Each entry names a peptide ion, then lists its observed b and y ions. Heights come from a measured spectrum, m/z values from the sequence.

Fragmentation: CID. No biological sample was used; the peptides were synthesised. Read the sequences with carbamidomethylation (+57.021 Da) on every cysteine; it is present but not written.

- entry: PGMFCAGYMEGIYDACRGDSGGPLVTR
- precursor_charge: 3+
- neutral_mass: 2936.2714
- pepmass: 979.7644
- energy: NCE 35
286.122, 2 b3
433.190, 4 b4
557.802, 1 y11^2
585.372, 2 y5
593.221, 5 b5
637.817, 3 y12^2
642.393, 6 y6
664.258, 8 b6
673.336, 39 y13^2
699.415, 2 y7
721.280, 3 b7
730.849, 8 y14^2
786.447, 28 y8
812.381, 22 y15^2
868.923, 3 y16^2
884.343, 8 b8
897.434, 42 y17^2
901.474, 3 y9
958.495, 11 y10
961.955, 17 y18^2
1015.383, 3 b9
1018.910, 2 b18^2
1027.475, 44 y19^2
1076.423, 17 b19^2
1109.007, 28 y20^2
1114.596, 1 y11
1119.939, 1 b20^2
1137.518, 100 y21^2
1144.426, 8 b10
1148.450, 3 b21^2
1173.036, 76 y22^2
1176.961, 2 b22^2
1201.448, 2 b11
1253.051, 74 y23^2
1274.627, 1 y12
1282.029, 2 b24^2
1314.532, 4 b12
1326.586, 55 y24^2
1345.664, 5 y13
1382.087, 3 b26^2
1392.106, 7 y25^2
1420.617, 13 y26^2
1477.595, 1 b13
1592.622, 5 b14

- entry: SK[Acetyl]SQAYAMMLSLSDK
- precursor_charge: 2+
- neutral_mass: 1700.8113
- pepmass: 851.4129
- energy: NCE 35
258.145, 13 b2
262.140, 2 y2
345.177, 12 b3
349.172, 17 y3
455.210, 7 b8^2
462.256, 12 y4
473.235, 7 b4
520.731, 2 b9^2
544.273, 20 b5
549.288, 59 y5
615.299, 2 y11^2
662.372, 30 y6
677.331, 1 b12^2
679.328, 2 y12^2
707.336, 17 b6
722.844, 5 y13^2
778.373, 19 b7
793.412, 45 y7
807.897, 4 y14^2
909.413, 18 b8
924.453, 53 y8
995.490, 89 y9
1040.454, 16 b9
1153.538, 28 b10
1158.553, 94 y10
1229.590, 60 y11
1240.570, 10 b11
1353.654, 5 b12
1357.649, 26 y12
1440.686, 2 b13
1444.681, 100 y13
1555.713, 5 b14

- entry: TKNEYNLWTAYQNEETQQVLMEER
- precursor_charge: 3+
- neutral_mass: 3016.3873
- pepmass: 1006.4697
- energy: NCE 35
304.162, 14 y2
344.193, 2 b3
432.217, 2 b7^2
433.204, 40 y3
452.731, 4 y7^2
473.235, 6 b4
516.761, 4 y8^2
525.256, 3 b8^2
564.245, 80 y4
567.285, 9 y9^2
575.780, 5 b9^2
611.299, 6 b10^2
631.806, 3 y10^2
636.299, 13 b5
677.329, 100 y5
692.830, 5 b11^2
696.327, 5 y11^2
750.342, 20 b6
753.349, 6 y12^2
756.859, 5 b12^2
776.397, 44 y6
813.881, 10 b13^2
817.378, 20 y13^2
863.426, 52 b7
878.402, 31 b14^2
898.910, 53 y14^2
904.456, 60 y7
934.428, 31 y15^2
942.924, 27 b15^2
984.952, 43 y16^2
993.447, 9 b16^2
1032.514, 34 y8
1049.505, 73 b8
1057.477, 25 b17^2
1077.992, 51 y17^2
1121.506, 16 b18^2
1133.562, 42 y9
1134.534, 42 y18^2
1150.553, 27 b9
1171.040, 15 b19^2
1191.555, 11 y19^2
1221.590, 32 b10
1227.582, 36 b20^2
1262.604, 34 y10
1273.087, 6 y20^2
1293.102, 12 b21^2
1337.608, 3 y21^2
1357.624, 11 b22^2
1384.653, 16 b11
1391.647, 16 y11
1394.630, 10 y22^2
1422.145, 3 b23^2
1458.677, 2 y23^2
1505.690, 15 y12
1512.712, 8 b12
1626.755, 3 b13
1633.749, 4 y13
1755.797, 2 b14
1796.812, 4 y14
1867.849, 2 y15
1884.840, 2 b15
1985.888, 1 b16

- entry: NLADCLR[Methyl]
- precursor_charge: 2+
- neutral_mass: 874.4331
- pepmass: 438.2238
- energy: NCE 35
189.135, 3 y1
228.134, 36 b2
299.171, 13 b3
302.219, 2 y2
381.202, 4 y6^2
414.198, 3 b4
462.249, 5 y3
577.276, 29 y4
648.313, 100 y5
687.313, 2 b6

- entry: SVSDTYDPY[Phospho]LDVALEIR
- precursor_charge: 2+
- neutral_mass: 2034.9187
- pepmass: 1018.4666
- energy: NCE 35
417.246, 4 y3
490.214, 6 b5
530.330, 4 y4
601.367, 15 y5
634.818, 17 y10^2
653.278, 6 b6
692.331, 2 y11^2
700.435, 4 y6
768.305, 24 b7
773.863, 1 y12^2
815.462, 7 y7
824.387, 2 y13^2
865.357, 1 b8
881.900, 2 y14^2
925.416, 7 y15^2
928.546, 6 y8
974.951, 3 y16^2
1108.387, 2 b9
1171.576, 2 y9
1221.471, 2 b10
1268.629, 100 y10
1336.498, 2 b11
1383.656, 64 y11
1435.567, 8 b12
1506.604, 3 b13
1546.719, 10 y12
1619.688, 4 b14
1647.767, 2 y13
1748.730, 1 b15
1861.814, 2 b16

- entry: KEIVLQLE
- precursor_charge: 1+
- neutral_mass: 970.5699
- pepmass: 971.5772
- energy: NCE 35
371.229, 7 b3
470.297, 11 b4
502.287, 2 y4
583.381, 31 b5
601.356, 3 y5
711.440, 43 b6
714.440, 2 y6
824.524, 100 b7
843.482, 2 y7

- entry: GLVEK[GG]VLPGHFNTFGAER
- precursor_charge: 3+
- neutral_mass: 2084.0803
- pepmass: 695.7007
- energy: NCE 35
270.181, 2 b3
399.224, 1 b4
432.220, 3 y4
471.227, 3 y8^2
504.298, 2 b9^2
539.757, 9 y9^2
568.268, 4 y10^2
572.827, 4 b10^2
579.289, 3 y5
616.794, 100 y11^2
641.362, 8 b5
646.362, 5 b11^2
673.336, 42 y12^2
680.336, 6 y6
722.870, 23 y13^2
740.430, 9 b6
753.907, 3 b13^2
794.379, 5 y7
827.441, 3 b14^2
843.939, 19 y14^2
853.514, 32 b7
855.952, 1 b15^2
891.470, 4 b16^2
908.460, 26 y15^2
941.448, 10 y8
950.567, 2 b8
955.992, 2 b17^2
957.995, 7 y16^2
1232.581, 2 y11

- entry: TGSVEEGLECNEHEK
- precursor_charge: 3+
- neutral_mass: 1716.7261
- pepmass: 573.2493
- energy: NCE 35
246.108, 3 b3
276.155, 1 y2
328.654, 2 y5^2
345.177, 2 b4
408.669, 5 y6^2
413.214, 2 y3
473.190, 2 y7^2
474.219, 3 b5
529.732, 2 y8^2
542.257, 4 y4
558.243, 21 y9^2
603.262, 2 b6
622.764, 21 y10^2
656.300, 7 y5
660.284, 2 b7
687.286, 76 y11^2
721.796, 1 b13^2
736.820, 44 y12^2
773.368, 2 b8
780.336, 100 y13^2
786.318, 3 b14^2
808.846, 28 y14^2
816.331, 4 y6
945.373, 2 y7

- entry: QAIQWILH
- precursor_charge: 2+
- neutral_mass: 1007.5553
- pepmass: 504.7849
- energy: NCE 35
156.077, 13 y1
269.161, 33 y2
313.187, 13 b3
348.695, 27 y5^2
382.245, 53 y3
405.237, 20 y6^2
568.324, 100 y4
696.383, 33 y5
809.467, 13 y6

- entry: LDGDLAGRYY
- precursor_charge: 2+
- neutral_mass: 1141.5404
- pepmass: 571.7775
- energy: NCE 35
182.081, 8 y1
229.118, 10 b2
286.140, 3 b3
315.156, 3 y5^2
345.145, 15 y2
371.698, 3 y6^2
401.167, 22 b4
429.211, 6 y7^2
457.722, 6 y8^2
481.241, 38 b9^2
501.246, 15 y3
514.251, 24 b5
515.235, 46 y9^2
558.267, 100 y4
585.288, 15 b6
629.304, 62 y5
642.309, 3 b7
742.388, 27 y6
798.410, 19 b8
857.415, 3 y7
914.437, 26 y8
961.474, 19 b9
1029.464, 4 y9